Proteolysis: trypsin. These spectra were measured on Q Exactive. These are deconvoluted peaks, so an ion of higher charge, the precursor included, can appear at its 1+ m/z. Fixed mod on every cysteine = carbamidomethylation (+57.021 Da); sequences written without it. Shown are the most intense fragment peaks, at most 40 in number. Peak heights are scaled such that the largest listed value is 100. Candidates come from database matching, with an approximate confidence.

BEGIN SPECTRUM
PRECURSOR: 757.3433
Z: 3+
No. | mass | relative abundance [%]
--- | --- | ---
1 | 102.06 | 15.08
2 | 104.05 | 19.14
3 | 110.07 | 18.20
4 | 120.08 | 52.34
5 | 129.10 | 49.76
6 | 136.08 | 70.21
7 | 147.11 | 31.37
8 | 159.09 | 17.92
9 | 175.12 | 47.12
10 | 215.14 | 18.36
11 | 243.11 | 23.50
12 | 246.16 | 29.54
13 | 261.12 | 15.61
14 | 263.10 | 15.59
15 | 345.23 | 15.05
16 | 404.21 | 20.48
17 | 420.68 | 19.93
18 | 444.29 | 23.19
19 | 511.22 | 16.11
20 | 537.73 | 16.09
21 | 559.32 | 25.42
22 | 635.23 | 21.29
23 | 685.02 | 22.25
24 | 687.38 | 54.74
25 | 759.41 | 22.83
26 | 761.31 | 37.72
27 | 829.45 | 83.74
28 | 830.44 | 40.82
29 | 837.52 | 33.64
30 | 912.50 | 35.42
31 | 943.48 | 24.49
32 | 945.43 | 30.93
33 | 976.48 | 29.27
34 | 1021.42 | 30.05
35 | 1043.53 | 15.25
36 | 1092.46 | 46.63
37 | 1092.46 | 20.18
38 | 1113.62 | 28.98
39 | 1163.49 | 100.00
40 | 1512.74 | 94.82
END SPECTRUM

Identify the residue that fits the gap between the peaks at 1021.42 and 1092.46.
Subtraction gives 71.04, which matches the residue mass of alanine (A) (71.04).

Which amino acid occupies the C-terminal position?
R, that is, arginine.

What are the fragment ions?
b11: 1163.49
y8: 829.45
Imm-Y: 136.08
y6: 687.38
y1: 175.12
b10: 1092.46
b7: 761.31
b9: 1021.42
y2: 246.16
y9: 976.48
y5: 559.32
y4: 444.29
b8-H2O^2+: 420.68
Imm-M: 104.05
b9^2+: 511.22
b10-H2O^2+: 537.73
internal PY: 261.12
y10-CH4SO: 1043.53
Imm-E: 102.06
y3: 345.23

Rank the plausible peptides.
{"ADRDESSPYAAMM[Oxidation]AAQDVVAR": "95%"}

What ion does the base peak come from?
At m/z 1163.49 the ion is b11, which denotes the first 11 residues (ADRDESSPYAA), charge 1+.

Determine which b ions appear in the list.
b7, b9, b10 and b11.